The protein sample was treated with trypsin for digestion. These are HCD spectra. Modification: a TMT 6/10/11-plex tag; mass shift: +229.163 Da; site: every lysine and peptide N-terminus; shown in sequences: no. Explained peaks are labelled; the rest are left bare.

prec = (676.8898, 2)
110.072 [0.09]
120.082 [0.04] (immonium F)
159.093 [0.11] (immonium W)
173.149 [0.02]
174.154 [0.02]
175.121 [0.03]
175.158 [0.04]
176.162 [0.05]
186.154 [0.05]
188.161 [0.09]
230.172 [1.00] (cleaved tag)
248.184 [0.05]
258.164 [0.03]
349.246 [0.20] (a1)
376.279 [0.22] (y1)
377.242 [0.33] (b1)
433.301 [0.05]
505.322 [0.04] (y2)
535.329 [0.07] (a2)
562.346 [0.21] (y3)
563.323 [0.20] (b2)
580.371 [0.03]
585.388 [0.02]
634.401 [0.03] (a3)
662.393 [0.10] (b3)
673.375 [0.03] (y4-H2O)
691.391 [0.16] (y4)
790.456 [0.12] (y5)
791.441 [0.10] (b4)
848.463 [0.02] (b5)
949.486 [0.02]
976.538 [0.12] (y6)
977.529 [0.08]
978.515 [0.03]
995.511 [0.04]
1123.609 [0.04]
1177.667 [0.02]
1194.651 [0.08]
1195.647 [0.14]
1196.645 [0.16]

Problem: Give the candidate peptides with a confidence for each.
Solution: FWVEGEK
Match probability: 0.99